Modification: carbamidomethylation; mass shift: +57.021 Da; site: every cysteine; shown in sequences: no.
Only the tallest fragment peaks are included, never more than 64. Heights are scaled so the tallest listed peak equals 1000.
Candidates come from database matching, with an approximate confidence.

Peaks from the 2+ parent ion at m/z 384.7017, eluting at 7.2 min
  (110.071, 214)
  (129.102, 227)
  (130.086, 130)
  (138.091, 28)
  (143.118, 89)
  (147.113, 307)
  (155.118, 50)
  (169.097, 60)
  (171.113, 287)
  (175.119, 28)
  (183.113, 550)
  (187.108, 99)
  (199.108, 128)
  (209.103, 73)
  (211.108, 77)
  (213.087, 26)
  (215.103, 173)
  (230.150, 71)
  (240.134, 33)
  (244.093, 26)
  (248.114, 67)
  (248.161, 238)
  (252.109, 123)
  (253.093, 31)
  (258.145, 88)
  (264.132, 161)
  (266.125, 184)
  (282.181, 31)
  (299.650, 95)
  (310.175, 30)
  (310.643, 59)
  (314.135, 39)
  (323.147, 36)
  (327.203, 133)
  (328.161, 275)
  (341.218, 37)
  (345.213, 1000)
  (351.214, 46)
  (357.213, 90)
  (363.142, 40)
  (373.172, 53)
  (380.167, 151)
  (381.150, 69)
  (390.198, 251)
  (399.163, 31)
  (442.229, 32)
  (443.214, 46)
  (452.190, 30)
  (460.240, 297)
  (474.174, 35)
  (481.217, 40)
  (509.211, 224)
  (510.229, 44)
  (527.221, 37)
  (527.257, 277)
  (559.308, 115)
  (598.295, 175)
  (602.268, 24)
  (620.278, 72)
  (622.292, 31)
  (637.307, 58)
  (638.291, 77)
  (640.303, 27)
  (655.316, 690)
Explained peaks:
y1+ +K 147.11
y3+ +NE 390.20
y4+ +H 527.26
y4++ 264.13
y5+ +A 598.30
y5++ 299.65
y6+ +G 655.32
y6++ 328.16
b2+ +LG 171.11
b6+ 622.29
y1-H2O+ 129.10
y1-NH3+ 130.09
y2-H2O+ 258.15
y3-NH3+ 373.17
y4-NH3+ 510.23
y6-H2O+ 637.31
y6-NH3+ 638.29
a2+ 143.12
internal GAH 266.13
internal AHN 323.15
internal HNE-H2O 363.14
internal GAHN 380.17
internal HNE 381.15
internal AHNE 452.19
imm H 110.07
Putative peptide: LGAHNEK [very strong]
Mods: none
Formula: C32H53N11O11
Measured neutral mass: 767.389 Da
Order not shown by the fragments: N5-E6

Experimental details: The protease here was trypsin. For these measurements the instrument was Q Exactive.